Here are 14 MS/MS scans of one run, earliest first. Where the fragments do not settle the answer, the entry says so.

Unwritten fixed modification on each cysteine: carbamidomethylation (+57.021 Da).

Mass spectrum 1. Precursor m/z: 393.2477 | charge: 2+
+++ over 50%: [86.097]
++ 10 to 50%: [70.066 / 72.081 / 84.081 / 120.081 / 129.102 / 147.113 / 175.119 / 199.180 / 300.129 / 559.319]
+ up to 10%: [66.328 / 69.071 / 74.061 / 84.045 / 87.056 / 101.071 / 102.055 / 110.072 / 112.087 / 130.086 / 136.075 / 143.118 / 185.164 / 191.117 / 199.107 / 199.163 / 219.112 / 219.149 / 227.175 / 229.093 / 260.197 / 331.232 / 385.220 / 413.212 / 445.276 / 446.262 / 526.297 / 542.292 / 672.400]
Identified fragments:
K-NH3 immonium 84.08
L/I immonium 86.10
N immonium 87.06
y1-H2O 129.10
y1-NH3 130.09
y1 147.11
a2 199.18
b2 227.18
int(NN) 229.09
y2 260.20
int(NNA) 300.13
y3 331.23
int(LNNA) 413.21
y4 445.28
b5 526.30
y5-NH3 542.29
y5 559.32
y6 672.40
Suggested sequence: LLNNAIK (70%); LINNAIK (25%)
The I/L forms fit the peaks equally well.

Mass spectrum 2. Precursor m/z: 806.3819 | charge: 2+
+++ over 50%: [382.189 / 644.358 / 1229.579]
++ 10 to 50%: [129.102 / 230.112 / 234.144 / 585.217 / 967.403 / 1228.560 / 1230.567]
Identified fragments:
y1-H2O 129.10
y2 234.14
b3 382.19
int(PQDED) 585.22
y6 644.36
y11 1228.56
Suggested sequence: IMHPQDEDPAELSK as its M+2 isotope (60%); another sequence or form (40%)

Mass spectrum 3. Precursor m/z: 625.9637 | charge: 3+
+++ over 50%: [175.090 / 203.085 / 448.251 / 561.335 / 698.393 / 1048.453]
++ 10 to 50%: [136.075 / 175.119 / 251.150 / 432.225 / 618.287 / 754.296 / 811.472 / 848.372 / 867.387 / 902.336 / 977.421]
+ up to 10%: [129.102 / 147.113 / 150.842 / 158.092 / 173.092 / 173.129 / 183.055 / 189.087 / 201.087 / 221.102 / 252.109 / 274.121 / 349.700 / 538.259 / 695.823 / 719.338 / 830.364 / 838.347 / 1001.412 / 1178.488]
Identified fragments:
Y immonium 136.08
y1-NH3 158.09
y1 175.12
b2 189.09
int(LH) 251.15
int(HN) 252.11
y6(2+) 349.70
y4 448.25
y5 561.34
y6 698.39
y7 811.47
b8-CH4SO 838.35
b8 902.34
b9-CH4SO 1001.41
b10 1178.49
Suggested sequence: STM(ox)HNSNNYLHLSVSR (80%); STMH(ox)NSNNYLHLSVSR (10%)
The fragments leave the site open.

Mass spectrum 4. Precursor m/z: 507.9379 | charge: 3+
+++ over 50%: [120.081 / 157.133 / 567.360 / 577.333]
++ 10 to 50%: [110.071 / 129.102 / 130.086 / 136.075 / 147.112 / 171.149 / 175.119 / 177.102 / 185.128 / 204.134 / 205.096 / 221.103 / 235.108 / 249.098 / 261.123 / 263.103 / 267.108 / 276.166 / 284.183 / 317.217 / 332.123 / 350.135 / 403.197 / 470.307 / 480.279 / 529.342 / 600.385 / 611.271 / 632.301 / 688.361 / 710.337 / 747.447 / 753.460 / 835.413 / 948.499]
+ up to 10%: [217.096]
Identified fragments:
y1-H2O 129.10
y1-NH3 130.09
Y immonium 136.08
y1 147.11
a2 157.13
b2 185.13
y2 204.13
y3 317.22
y4 480.28
y5 577.33
y7 835.41
y8 948.50
Suggested sequence: ALM(ox)NKLEEPYLGK (99%)
Cleavage: one end was not made by the enzyme

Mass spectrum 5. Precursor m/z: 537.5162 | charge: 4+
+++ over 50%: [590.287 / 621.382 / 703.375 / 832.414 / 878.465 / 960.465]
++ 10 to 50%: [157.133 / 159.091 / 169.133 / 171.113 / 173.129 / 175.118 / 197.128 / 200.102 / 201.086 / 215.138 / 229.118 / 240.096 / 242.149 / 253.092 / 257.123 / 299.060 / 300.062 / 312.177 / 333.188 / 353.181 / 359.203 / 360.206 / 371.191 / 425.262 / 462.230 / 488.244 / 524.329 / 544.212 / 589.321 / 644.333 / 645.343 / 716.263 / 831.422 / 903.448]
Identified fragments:
a2 157.13
y1 175.12
y2 312.18
y3 425.26
y8-H2O(2+) 488.24
y4 524.33
y5 621.38
y7 878.47
Suggested sequence: LAQQLGDGSFHDPCPVIHR (90%)
Cleavage: one end was not made by the enzyme

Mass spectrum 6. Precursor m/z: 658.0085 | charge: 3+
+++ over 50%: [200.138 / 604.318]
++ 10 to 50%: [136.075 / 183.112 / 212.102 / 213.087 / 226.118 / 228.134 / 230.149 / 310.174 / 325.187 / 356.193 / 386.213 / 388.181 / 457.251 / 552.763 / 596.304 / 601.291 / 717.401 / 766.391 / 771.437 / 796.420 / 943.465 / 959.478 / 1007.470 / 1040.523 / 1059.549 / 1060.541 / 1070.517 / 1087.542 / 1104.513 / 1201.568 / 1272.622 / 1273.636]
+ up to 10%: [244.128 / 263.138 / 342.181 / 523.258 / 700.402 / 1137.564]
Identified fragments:
Y immonium 136.08
int(PQV) 325.19
y9(2+) 552.76
y10(2+) 601.29
int(PQVYVL) 700.40
b7 771.44
y8-CH4SO 943.47
y8 1007.47
y9-CH4SO 1040.52
y9 1104.51
y10 1201.57
Suggested sequence: APQVYVLPPPEEEM(ox)TKK (40%); another sequence or form (60%)

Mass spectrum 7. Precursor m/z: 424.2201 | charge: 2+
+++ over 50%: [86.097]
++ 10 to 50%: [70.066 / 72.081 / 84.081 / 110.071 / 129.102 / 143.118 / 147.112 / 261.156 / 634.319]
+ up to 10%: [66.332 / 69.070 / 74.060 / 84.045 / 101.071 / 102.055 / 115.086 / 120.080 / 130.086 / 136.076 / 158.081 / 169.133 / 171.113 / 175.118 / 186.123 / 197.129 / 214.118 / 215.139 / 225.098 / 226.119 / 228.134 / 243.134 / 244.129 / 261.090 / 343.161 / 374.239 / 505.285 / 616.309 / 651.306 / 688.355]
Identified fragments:
E-H2O immonium 84.05
K-NH3 immonium 84.08
L/I immonium 86.10
E immonium 102.06
y1-H2O 129.10
y1-NH3 130.09
y1 147.11
a2 186.12
b2 214.12
int(IE-CO) 215.14
int(LN) 228.13
int(IE) 243.13
y2-NH3 244.13
int(EM) 261.09
y2 261.16
b3 343.16
y3 374.24
y4 505.29
y5-H2O 616.31
y5 634.32
Suggested sequence: (carb)-GIEMLNK (85%); another sequence or form (15%)

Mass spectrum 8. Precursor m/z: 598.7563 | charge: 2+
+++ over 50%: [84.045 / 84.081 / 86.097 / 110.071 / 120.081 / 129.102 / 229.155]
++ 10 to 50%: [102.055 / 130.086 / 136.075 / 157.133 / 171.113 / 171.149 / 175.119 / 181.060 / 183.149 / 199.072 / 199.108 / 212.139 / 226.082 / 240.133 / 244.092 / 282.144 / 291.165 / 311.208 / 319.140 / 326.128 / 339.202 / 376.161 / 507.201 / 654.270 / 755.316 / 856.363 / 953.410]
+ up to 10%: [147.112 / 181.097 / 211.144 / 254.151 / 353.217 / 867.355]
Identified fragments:
E-H2O immonium 84.05
a1 102.06
H immonium 110.07
F immonium 120.08
Y immonium 136.08
int(PT-CO) 171.11
int(PT-H2O) 181.10
int(PT) 199.11
b2-H2O 226.08
b2 244.09
y2 319.14
int(MGH) 326.13
y3 376.16
y4 507.20
y5 654.27
y6 755.32
y7 856.36
y8 953.41
Suggested sequence: ENPTTFMGHY (99%)
Cleavage: one end was not made by the enzyme

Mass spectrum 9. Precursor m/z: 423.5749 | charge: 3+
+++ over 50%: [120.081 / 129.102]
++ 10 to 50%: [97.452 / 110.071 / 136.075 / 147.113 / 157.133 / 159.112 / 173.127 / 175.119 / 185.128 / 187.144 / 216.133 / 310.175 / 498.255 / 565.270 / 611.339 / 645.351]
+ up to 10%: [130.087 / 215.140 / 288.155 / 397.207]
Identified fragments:
b2(2+) 129.10
y1-NH3 130.09
Y immonium 136.08
y1 147.11
int(VTS) 288.16
y2 310.18
y3 397.21
y4 498.26
Suggested sequence: KKIADNVTSYK as its M+2 isotope (99%)

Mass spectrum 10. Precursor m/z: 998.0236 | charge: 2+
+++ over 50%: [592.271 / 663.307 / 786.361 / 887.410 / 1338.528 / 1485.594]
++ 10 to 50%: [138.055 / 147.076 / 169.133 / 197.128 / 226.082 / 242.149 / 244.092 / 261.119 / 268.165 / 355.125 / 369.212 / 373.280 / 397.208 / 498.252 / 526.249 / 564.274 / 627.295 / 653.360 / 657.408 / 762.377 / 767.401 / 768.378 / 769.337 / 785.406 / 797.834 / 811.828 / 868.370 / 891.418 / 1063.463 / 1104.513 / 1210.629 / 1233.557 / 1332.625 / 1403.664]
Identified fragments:
y1 147.08
b2 242.15
y2-NH3 244.09
y2 261.12
int(PVA) 268.17
int(TPVA) 369.21
int(PVAQ(deam)) 397.21
int(PVAQ(deam)E) 526.25
b7-H2O 653.36
b8-H2O 767.40
y7-NH3 769.34
b8 785.41
y7 786.36
y8 887.41
y11 1210.63
Suggested sequence: IQASVATNPIITPVAQ(deam)ENQ (85%); another sequence or form (15%)

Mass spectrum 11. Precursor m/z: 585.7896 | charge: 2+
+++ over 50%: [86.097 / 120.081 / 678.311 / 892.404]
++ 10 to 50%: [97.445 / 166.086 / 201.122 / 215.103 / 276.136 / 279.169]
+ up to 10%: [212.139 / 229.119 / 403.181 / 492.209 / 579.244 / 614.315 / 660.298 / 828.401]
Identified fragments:
L/I immonium 86.10
F immonium 120.08
y1 166.09
int(DL-CO) 201.12
b2-CH4SO 212.14
int(VD) 215.10
int(DL) 229.12
b2 276.14
y2 279.17
int(TDSV) 403.18
b4 492.21
b5 579.24
b6-CH4SO 614.32
b6-H2O 660.30
b6 678.31
b8-CH4SO 828.40
b8 892.40
Suggested sequence: M(ox)KTDSVVDLF (99%)
Cleavage: one end was not made by the enzyme

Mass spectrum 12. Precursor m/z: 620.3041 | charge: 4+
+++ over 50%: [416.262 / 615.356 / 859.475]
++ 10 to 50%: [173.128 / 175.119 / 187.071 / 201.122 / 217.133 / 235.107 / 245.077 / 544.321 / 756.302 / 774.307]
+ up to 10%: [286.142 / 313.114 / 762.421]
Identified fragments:
int(SL-CO) 173.13
y1 175.12
int(AD) 187.07
int(SL) 201.12
int(DE) 245.08
y4 416.26
y5 544.32
y6 615.36
y7 762.42
b9-H2O 774.31
y8 859.48
Suggested sequence: VSN(deam)GAGSMSVSLVADENPFAQGALR (80%); VSNGAGSMSVSLVADEN(deam)PFAQGALR (5%)

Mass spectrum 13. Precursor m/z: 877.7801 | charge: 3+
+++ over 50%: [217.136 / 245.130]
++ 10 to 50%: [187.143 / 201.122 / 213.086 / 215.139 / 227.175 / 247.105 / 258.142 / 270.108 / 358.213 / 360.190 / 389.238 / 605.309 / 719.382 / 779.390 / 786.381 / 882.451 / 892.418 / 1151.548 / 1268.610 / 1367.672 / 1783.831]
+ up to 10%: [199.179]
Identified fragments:
int(TI-CO) 187.14
int(LI-CO) 199.18
int(PD) 213.09
int(TI) 215.14
a2 217.14
int(LI) 227.18
b2 245.13
y2-H2O 258.14
int(PDG) 270.11
b3 358.21
y3 389.24
y6 779.39
y14(2+) 786.38
y16(2+) 892.42
y10 1151.55
b11 1268.61
b12 1367.67
y16 1783.83
Suggested sequence: MLIYTILPDGEVIADSVNFEIEK plus a sodium ion in place of a proton (+21.982 Da), site not determined (40%); another sequence or form (60%)

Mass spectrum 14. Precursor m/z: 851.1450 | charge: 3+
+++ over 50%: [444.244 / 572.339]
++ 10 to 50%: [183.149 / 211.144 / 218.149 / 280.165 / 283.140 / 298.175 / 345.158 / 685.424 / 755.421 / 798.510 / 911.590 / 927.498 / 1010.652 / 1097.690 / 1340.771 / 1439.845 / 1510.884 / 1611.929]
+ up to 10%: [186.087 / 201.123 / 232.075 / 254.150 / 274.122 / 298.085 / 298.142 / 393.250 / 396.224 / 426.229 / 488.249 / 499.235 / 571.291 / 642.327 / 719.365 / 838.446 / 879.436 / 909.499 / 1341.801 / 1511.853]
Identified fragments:
int(PL-CO) 183.15
b2 186.09
y2-NH3 201.12
int(PL) 211.14
y2 218.15
int(CA) 232.08
int(LC) 274.12
int(PLS-H2O) 280.17
b3 283.14
int(PEA) 298.14
int(PLS) 298.18
int(LCA) 345.16
b4 396.22
y4-H2O 426.23
y4 444.24
int(PLSLC) 571.29
y5 572.34
int(PLSLCA) 642.33
y6 685.42
y7 798.51
y8 911.59
y9 1010.65
y10 1097.69
y12 1340.77
y13 1439.85
y14 1510.88
y15 1611.93
Suggested sequence: (carb)-AAPLSLCALTAVDQSVLLLKPEAK (85%); another sequence or form (15%)

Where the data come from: The protease here was trypsin. Instrument = Q Exactive Plus.